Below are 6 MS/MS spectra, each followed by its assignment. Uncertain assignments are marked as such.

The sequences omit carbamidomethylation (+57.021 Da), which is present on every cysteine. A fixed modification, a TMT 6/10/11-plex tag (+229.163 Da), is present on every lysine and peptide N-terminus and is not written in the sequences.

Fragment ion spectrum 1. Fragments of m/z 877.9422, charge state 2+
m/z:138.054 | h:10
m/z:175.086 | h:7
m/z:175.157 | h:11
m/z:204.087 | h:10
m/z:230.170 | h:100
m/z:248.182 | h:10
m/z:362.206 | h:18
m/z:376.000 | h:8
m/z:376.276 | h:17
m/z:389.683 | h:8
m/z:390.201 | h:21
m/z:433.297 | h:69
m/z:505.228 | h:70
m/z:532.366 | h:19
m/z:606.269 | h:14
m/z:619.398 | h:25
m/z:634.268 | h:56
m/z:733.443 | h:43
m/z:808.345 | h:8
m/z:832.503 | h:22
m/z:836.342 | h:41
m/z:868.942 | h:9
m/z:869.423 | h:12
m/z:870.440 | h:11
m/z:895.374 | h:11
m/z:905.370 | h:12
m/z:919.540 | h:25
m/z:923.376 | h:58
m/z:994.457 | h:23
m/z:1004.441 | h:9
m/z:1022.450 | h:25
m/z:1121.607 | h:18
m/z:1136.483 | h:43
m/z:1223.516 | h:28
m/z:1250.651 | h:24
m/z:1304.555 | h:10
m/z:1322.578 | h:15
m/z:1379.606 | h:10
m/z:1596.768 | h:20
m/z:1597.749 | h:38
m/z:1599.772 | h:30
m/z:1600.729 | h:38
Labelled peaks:
376.276,y1
433.297,y2
532.366,y3
619.398,y4
733.443,y5
832.503,y6
919.540,y7
1121.607,y8
1250.651,y9
390.201,b1
505.228,b2
634.268,b3
836.342,b4
923.376,b5
1022.450,b6
1136.483,b7
1223.516,b8
1322.578,b9
1379.606,b10
905.370,b5-H2O
1004.441,b6-H2O
362.206,a1
606.269,a3
808.345,a4
868.942,p-H2O^2+
869.423,p-NH3^2+
230.170,cleaved tag
Shortlist:
1) CDEW(ox)SVNSVGK	90%
Modified residues: oxidation on W4
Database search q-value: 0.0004
Precursor neutral mass: 1753.870 Da
Stretches of unproven order: none

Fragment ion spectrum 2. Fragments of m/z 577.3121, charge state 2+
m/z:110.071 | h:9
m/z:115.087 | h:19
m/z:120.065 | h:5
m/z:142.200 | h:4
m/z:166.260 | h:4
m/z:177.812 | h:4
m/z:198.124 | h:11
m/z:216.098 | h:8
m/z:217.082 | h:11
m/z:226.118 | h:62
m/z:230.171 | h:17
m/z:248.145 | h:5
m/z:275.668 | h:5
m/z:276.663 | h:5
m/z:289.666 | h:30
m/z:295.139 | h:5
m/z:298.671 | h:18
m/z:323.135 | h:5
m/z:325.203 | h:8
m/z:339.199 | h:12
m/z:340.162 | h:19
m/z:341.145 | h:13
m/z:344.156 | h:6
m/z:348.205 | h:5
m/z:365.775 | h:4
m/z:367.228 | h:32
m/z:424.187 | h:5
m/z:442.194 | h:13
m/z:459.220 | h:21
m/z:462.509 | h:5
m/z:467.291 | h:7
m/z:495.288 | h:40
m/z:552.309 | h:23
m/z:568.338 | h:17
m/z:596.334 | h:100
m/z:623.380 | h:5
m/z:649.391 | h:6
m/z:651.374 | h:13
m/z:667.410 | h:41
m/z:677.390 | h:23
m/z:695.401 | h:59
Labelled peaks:
120.065,y1
459.220,y4
367.228,b1
495.288,b2
596.334,b3
695.401,b4
348.205,b4^2+
216.098,y2-H2O
217.082,y2-NH3
344.156,y3-H2O
442.194,y4-NH3
677.390,b4-H2O
339.199,b4-H2O^2+
467.291,a2
568.338,a3
667.410,a4
198.124,int. PQ-CO
226.118,int. PQ
340.162,int. PQN
110.071,Imm-H
230.171,cleaved tag
Shortlist:
1) HQTVPQNT	95%
Modified residues: only the fixed ones
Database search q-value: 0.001
Precursor neutral mass: 1152.610 Da
Peptide ends: one end was not made by the enzyme
Stretches of unproven order: P5-N7

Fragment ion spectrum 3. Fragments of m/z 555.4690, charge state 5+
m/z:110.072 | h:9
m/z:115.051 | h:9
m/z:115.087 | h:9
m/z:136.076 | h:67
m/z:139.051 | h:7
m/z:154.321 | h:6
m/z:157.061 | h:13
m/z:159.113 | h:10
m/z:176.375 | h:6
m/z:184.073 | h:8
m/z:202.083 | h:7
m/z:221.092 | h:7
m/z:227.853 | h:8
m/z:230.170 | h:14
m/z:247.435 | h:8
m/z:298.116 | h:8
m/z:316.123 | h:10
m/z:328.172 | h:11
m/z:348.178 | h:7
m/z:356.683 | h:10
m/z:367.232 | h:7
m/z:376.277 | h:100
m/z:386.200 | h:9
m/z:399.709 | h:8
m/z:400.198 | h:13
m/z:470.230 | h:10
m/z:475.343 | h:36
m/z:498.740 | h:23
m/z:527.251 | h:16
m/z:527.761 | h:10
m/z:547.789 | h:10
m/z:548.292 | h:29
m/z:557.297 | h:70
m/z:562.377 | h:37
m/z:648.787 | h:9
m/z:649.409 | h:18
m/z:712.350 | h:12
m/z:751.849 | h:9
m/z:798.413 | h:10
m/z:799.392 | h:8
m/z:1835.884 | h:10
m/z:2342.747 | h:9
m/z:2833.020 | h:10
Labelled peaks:
376.277,y1
475.343,y2
562.377,y3
649.409,y4
367.232,b1
328.172,b5^2+
356.683,b6^2+
799.392,b7
400.198,b7^2+
115.051,int. GG
184.073,int. SGG-H2O
202.083,int. SGG
221.092,int. GY
110.072,Imm-H
136.076,Imm-Y
230.170,cleaved tag
Shortlist:
1) HSSGGGSRGGSSSGGGYGSGGGGSSSVK at M+1	90%
Modified residues: only the fixed ones
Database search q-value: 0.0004
Precursor neutral mass: 2772.309 Da (M+1 peak)
Stretches of unproven order: S2-G5, R8-S24

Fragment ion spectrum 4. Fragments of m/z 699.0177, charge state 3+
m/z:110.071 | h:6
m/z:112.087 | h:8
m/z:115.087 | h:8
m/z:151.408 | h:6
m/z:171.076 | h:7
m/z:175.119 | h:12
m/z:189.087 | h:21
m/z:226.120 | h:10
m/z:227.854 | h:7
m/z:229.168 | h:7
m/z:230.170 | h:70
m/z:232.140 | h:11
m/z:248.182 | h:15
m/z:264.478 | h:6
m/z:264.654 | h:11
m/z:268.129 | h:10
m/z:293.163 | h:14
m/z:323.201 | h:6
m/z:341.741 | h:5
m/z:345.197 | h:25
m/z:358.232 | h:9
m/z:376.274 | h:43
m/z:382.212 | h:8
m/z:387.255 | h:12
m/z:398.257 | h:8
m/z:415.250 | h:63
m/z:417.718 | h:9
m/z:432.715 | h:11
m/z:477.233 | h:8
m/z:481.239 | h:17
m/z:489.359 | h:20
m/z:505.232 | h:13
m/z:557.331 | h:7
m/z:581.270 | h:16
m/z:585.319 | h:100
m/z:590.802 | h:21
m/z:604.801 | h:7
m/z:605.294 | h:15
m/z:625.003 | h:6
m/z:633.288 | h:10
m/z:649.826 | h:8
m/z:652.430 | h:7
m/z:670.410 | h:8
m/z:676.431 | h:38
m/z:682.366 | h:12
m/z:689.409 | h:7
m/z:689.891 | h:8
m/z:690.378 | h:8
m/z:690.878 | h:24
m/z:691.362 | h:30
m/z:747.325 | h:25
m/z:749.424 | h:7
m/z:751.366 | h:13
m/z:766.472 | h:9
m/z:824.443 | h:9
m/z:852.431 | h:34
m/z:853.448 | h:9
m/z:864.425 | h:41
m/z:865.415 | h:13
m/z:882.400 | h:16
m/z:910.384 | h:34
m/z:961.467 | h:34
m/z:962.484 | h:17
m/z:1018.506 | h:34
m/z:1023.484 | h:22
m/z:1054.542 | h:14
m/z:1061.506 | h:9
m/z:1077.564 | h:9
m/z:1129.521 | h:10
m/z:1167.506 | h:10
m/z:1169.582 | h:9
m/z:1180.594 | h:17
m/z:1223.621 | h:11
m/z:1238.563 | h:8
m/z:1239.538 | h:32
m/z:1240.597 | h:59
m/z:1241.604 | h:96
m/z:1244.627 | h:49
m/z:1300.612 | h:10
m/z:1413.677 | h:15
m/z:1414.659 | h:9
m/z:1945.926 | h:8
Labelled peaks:
175.119,y1
232.140,y2
581.270,y5
751.366,y7
864.425,y8
432.715,y8^2+
961.467,y9
481.239,y9^2+
1018.506,y10
1300.612,y13
1413.677,y14
415.250,b2
585.319,b4
682.366,b5
852.431,b7
1077.564,b9
1129.521,y11-NH3
387.255,a2
824.443,a7
268.129,int. P(ox)GP
633.288,int. P(ox)GIGYE
112.087,Imm-R-NH3
230.170,cleaved tag
Shortlist:
1) GQP(ox)GPP(ox)GPQGPP(ox)GIGYEGR	75%
2) anything else	25%
Precursor neutral mass: 2094.031 Da

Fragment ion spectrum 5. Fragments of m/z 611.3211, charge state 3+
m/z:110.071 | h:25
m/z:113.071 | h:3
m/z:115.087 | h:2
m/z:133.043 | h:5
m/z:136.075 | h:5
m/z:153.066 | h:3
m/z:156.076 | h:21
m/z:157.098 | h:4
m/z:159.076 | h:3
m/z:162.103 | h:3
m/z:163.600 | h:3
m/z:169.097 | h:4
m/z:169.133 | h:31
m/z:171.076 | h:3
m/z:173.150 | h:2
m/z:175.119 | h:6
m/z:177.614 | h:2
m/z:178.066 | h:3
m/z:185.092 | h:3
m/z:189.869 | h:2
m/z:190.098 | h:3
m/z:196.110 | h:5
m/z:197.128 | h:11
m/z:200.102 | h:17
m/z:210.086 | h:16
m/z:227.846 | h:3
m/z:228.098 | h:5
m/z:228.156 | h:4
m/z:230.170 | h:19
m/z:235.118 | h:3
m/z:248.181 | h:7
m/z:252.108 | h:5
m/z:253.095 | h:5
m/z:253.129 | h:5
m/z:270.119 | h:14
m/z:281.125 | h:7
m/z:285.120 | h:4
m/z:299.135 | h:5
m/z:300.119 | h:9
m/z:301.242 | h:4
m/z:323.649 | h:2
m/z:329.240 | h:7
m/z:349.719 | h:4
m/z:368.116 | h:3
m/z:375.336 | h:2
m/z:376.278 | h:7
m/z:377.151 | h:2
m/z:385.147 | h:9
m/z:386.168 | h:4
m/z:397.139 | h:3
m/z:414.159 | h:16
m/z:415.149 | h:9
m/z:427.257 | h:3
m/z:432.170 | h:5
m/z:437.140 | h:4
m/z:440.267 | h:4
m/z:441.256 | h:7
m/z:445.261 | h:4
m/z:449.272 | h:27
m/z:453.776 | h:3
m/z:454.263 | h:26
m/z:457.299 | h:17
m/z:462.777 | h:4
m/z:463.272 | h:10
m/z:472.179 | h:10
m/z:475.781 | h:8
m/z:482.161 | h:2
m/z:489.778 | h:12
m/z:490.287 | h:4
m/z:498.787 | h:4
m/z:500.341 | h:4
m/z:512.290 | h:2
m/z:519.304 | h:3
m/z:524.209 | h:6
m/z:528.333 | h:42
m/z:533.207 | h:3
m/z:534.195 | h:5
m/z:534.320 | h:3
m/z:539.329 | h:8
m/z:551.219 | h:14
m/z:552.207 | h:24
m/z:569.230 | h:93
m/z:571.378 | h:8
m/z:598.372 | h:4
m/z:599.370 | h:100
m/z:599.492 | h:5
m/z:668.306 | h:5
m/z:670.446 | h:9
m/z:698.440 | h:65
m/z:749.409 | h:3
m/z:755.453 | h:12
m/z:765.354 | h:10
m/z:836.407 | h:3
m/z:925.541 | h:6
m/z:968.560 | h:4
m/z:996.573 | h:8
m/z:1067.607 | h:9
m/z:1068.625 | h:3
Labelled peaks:
156.076,y1
270.119,y2
385.147,y3
472.179,y4
569.230,y5
285.120,y5^2+
668.306,y6
765.354,y7
329.240,b1
457.299,b2
528.333,b3
599.370,b4
698.440,b5
755.453,b6
925.541,b8
996.573,b9
1067.607,b10
252.108,y2-H2O
253.095,y2-NH3
368.116,y3-NH3
551.219,y5-H2O
552.207,y5-NH3
440.267,b2-NH3
301.242,a1
500.341,a3
571.378,a4
670.446,a5
153.066,int. T(-h2o)S-H2O
157.098,int. VG
159.076,int. SA
169.097,int. AP
169.133,int. PV-CO
171.076,int. T(-h2o)S
185.092,int. PS
197.128,int. PV
200.102,int. QA
210.086,int. GT(-h2o)S-H2O
228.098,int. GT(-h2o)S
299.135,int. GT(-h2o)SA
300.119,int. PSD
110.071,Imm-H
230.170,cleaved tag
Shortlist:
1) VQAAVGT(-h2o)SAAPVPSDNH	50%
2) VQAAVGTS(-h2o)AAPVPSDNH	35%
Precursor neutral mass: 1830.941 Da

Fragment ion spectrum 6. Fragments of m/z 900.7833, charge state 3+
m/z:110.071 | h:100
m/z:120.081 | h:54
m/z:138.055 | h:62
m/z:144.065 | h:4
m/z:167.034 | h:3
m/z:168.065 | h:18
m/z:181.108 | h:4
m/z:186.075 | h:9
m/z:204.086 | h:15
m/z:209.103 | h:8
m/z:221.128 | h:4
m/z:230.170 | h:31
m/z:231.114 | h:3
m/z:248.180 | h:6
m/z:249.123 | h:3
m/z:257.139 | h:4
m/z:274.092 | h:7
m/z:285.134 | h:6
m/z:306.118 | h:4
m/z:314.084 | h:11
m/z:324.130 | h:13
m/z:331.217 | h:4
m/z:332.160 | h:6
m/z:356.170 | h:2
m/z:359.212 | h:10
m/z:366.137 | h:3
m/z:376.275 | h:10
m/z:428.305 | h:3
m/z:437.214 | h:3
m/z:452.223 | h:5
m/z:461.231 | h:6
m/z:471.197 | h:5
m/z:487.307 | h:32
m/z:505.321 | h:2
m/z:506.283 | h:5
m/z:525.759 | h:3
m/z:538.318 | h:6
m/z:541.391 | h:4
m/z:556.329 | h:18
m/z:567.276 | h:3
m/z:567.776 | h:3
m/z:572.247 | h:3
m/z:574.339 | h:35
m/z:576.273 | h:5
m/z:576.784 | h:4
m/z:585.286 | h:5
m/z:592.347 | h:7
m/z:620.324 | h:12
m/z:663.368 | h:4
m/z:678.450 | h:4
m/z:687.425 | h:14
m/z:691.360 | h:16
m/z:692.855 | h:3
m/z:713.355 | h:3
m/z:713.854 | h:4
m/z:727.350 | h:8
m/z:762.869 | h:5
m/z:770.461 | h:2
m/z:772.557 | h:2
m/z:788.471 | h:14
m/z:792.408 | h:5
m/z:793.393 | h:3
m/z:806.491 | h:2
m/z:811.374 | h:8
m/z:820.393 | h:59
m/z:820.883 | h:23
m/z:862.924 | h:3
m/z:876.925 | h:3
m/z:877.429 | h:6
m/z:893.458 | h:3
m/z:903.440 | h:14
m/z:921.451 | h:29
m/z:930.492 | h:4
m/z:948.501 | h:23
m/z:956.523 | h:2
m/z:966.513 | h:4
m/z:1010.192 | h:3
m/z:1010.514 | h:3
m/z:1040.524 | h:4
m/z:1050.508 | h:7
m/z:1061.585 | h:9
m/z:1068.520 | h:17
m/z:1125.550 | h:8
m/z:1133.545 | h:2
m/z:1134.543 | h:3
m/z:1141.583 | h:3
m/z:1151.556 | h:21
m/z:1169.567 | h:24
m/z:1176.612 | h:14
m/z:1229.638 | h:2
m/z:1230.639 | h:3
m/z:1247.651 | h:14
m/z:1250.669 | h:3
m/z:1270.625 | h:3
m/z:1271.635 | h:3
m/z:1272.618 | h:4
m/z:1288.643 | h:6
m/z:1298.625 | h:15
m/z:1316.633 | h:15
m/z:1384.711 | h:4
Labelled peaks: no assignments
Shortlist: unknown
Precursor neutral mass: 2699.328 Da

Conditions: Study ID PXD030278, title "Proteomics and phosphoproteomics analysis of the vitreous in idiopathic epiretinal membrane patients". Material from Homo sapiens was analysed. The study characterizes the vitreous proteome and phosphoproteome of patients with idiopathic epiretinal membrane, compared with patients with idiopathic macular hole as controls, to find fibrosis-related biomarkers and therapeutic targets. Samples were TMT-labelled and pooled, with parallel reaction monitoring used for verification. The sample: material: vitreous humor. For digestion, trypsin was used. Spectra were acquired by HCD fragmentation; the instrument was Orbitrap Exploris 480.